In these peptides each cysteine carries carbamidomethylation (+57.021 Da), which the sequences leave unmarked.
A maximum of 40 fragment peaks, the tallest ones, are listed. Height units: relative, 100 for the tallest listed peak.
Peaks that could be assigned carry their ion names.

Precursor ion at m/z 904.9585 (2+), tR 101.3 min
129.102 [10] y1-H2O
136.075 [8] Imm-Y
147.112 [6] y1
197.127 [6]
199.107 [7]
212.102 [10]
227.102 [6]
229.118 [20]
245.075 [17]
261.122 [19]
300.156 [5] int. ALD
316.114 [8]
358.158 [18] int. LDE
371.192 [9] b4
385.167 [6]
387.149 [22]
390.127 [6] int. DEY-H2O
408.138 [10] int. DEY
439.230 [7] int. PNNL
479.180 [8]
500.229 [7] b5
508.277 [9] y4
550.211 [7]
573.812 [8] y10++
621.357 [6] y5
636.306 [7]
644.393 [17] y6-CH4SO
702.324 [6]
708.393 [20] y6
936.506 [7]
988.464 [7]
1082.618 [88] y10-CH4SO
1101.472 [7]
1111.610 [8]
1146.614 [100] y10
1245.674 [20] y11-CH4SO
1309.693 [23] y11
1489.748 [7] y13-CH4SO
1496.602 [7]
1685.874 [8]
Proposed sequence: AALDEYPNNLSLM(+15.99)LTK
Confidence in the match: 90%
Mods: oxidation on M13; Bond coverage: 7 of 15; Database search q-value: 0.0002; Protein match: TTC7 (MEDL_64937, A0A8S3VAK3); Species: Mytilus edulis; Order not fixed by the main ion series: A1-D4, P7-L10, M13-T15

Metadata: Organism(s): Mytilus edulis. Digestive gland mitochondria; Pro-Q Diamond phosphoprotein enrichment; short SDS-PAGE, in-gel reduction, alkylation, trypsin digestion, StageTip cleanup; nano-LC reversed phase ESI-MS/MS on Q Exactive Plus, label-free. Recorded for this sample: material: digestive gland mitochondria; extract: phosphoprotein enrichment; treatment: normoxic control. Proteolytic enzyme: trypsin.